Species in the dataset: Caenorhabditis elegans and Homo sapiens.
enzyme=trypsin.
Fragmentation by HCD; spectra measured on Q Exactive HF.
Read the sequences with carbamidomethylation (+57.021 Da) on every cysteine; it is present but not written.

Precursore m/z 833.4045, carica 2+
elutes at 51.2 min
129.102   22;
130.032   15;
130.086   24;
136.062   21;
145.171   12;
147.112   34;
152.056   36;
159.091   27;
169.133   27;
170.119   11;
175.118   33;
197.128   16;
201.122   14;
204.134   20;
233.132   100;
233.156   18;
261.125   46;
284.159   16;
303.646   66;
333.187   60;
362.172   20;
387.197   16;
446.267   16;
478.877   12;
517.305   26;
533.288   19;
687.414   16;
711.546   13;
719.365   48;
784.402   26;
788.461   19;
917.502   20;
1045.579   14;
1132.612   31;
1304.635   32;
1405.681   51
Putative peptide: M[Oxidation]ITGDSQETAVAIASR - almost certain
Mods: oxidation on M1
Matched intensity: 46%
Cleavages seen: 9 of 15
From protein: Calcium-transporting ATPase type 2C member 1 (ATP2C1, P98194)
Organism: Homo sapiens
Measured neutral mass: 1664.794 Da
Annotated peaks: 175.118 [y(1)+], 197.128 [b(2)-CH4SO+], 233.132 [a(2)+], 261.125 [b(2)+], 333.187 [y(3)+], 362.172 [b(3)+], 446.267 [y(4)+], 517.305 [y(5)+], 687.414 [y(7)+], 788.461 [y(8)+], 917.502 [y(9)+], 1304.635 [y(13)+], 1405.681 [y(14)+]